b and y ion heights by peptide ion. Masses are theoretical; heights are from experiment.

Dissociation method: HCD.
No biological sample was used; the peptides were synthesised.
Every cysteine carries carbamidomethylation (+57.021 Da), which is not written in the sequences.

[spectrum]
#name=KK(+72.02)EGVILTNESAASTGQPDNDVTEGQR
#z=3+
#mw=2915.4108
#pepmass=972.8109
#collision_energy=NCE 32
175.119 | 83 y1; 245.124 | 8 y4++; 303.178 | 20 y2; 329.218 | 23 b2; 360.199 | 119 y3;
458.261 | 35 b3; 471.287 | 16 b8++; 489.242 | 99 y4; 515.282 | 27 b4; 565.757 | 178 y10++;
590.289 | 142 y5; 592.830 | 66 b10++; 614.351 | 137 b5; 629.787 | 31 y11++; 636.346 | 36 b11++;
658.297 | 13 y12++; 689.358 | 91 y6; 707.383 | 33 b13++; 708.821 | 11 y13++; 727.435 | 165 b6;
804.385 | 57 y7; 840.519 | 108 b7; 918.428 | 129 y8; 941.567 | 54 b8; 1033.454 | 55 y9;
1055.609 | 24 b9; 1130.507 | 1000 y10; 1164.072 | 2 b22++; 1184.652 | 24 b10; 1258.566 | 24 y11;
1271.684 | 27 b11; 1315.587 | 127 y12; 1342.721 | 58 b12; 1371.657 | 15 b26++; 1413.758 | 53 b13;
1416.635 | 11 y13; 1500.790 | 22 b14; 1503.667 | 32 y14; 1574.704 | 31 y15; 1732.773 | 8 y17;
1786.918 | 17 b17

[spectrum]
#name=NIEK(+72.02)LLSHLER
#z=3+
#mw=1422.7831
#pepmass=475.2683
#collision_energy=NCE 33
175.119 | 383 y1; 228.134 | 125 b2; 277.656 | 105 y4++; 304.162 | 115 y2; 321.172 | 145 y5++;
377.714 | 151 y6++; 417.246 | 272 y3; 434.256 | 115 y7++; 534.314 | 168 y8++; 554.305 | 261 y4;
598.835 | 119 y9++; 641.337 | 1000 y5; 655.377 | 23 y10++; 754.421 | 830 y6; 867.505 | 666 y7;
1067.621 | 50 y8

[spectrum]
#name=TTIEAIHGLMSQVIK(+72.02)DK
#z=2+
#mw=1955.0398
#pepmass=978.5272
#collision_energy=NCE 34
147.113 | 505 y1; 203.103 | 265 b2; 262.140 | 394 y2; 445.229 | 159 b4; 462.256 | 750 y3;
516.266 | 282 b5; 575.340 | 350 y4; 664.356 | 218 y11++; 674.408 | 114 y5; 766.409 | 192 b7;
823.431 | 140 b8; 889.499 | 160 y7; 936.515 | 181 b9; 1020.539 | 212 y8; 1067.555 | 182 b10;
1133.623 | 143 y9; 1190.645 | 826 y10; 1282.646 | 258 b12; 1327.704 | 1000 y11; 1381.714 | 306 b13;
1494.798 | 261 b14; 1511.825 | 212 y13

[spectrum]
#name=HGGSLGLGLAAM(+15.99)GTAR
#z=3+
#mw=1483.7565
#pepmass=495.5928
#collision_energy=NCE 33
175.119 | 112 y1; 195.088 | 57 b2; 226.616 | 8 b5++; 246.156 | 43 y2; 252.109 | 23 b3;
255.127 | 20 b6++; 276.134 | 55 y5++; 311.652 | 63 y6++; 311.669 | 41 b7++; 339.141 | 53 b4;
340.180 | 124 b8++; 347.171 | 38 y7++; 347.204 | 28 y3; 396.722 | 56 b9++; 403.713 | 8 y8++;
404.225 | 373 y4; 432.240 | 26 b10++; 452.225 | 43 b5; 509.247 | 505 b6; 541.277 | 14 b12++;
551.261 | 253 y5; 617.335 | 6 y13++; 622.298 | 337 y6; 679.352 | 1000 b8; 693.335 | 407 y7;
792.436 | 165 b9; 806.419 | 51 y8; 863.440 | 103 y9; 934.510 | 25 b11

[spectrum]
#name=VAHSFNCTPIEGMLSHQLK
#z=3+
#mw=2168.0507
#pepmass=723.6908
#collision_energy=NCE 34
147.113 | 147 y1; 171.113 | 143 b2; 260.197 | 165 y2; 308.172 | 338 b3; 388.255 | 180 y3;
395.204 | 171 b4; 457.250 | 149 y8++; 525.314 | 407 y4; 578.313 | 136 y10++; 612.346 | 498 y5;
626.840 | 199 y11++; 656.315 | 389 b6; 725.430 | 498 y6; 816.346 | 290 b7; 856.471 | 190 y7;
913.492 | 812 y8; 917.393 | 615 b8; 1042.535 | 1000 y9; 1127.530 | 177 b10; 1155.619 | 244 y10;
1252.672 | 730 y11

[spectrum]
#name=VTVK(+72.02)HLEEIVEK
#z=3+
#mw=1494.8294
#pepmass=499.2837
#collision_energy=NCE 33
147.113 | 673 y1; 201.123 | 727 b2; 276.155 | 547 y2; 300.192 | 204 b3; 375.224 | 365 y3;
488.308 | 126 y4; 498.772 | 677 y8++; 504.772 | 51 b8++; 598.830 | 981 y9++; 617.350 | 150 y5;
637.367 | 47 b5; 648.364 | 401 y10++; 698.888 | 717 y11++; 746.393 | 423 y6; 859.477 | 625 y7;
996.536 | 1000 y8; 1121.620 | 175 b9; 1196.652 | 266 y9

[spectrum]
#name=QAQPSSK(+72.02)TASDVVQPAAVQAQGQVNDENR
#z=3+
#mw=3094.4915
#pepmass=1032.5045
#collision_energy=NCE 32
175.119 | 245 y1; 200.103 | 158 b2; 289.162 | 159 y2; 328.162 | 391 b3; 418.204 | 220 y3;
425.214 | 17 b4; 450.725 | 13 b8++; 486.243 | 25 b9++; 512.246 | 90 b5; 529.759 | 116 b10++;
533.231 | 176 y4; 565.763 | 10 y10++; 587.273 | 153 b11++; 599.278 | 155 b6; 629.792 | 117 y11++;
636.807 | 202 b12++; 647.274 | 482 y5; 679.326 | 90 y12++; 686.341 | 156 b13++; 714.845 | 20 y13++;
746.343 | 182 y6; 750.363 | 51 y14++; 750.370 | 51 b14++; 798.890 | 1000 y15++; 798.897 | 1000 b15++;
799.394 | 652 b7; 862.919 | 186 y16++; 874.401 | 101 y7; 900.442 | 85 b8; 912.453 | 32 y17++;
919.468 | 21 b18++; 931.423 | 850 y8; 971.479 | 157 b9; 1019.016 | 102 b20++; 1019.501 | 28 y19++;
1058.511 | 40 b10; 1059.481 | 417 y9; 1111.556 | 29 b22++; 1130.518 | 471 y10; 1173.538 | 277 b11;
1175.585 | 10 b23++; 1258.577 | 493 y11; 1272.607 | 226 b12; 1357.646 | 128 y12; 1371.675 | 208 b13;
1384.676 | 8 y26++; 1428.683 | 114 y13; 1499.720 | 426 y14; 1499.734 | 426 b14; 1596.772 | 527 y15;
1596.786 | 527 b15; 1667.823 | 11 b16; 1724.831 | 70 y16; 1823.899 | 9 y17; 1837.929 | 11 b18;
1922.968 | 12 y18

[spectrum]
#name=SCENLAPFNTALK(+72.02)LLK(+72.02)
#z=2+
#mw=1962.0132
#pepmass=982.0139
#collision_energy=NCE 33
219.134 | 1000 y1; 332.218 | 754 y2; 445.302 | 152 y3; 645.418 | 70 y4; 872.951 | 248 b15++;
1033.441 | 27 b9; 1288.751 | 13 y10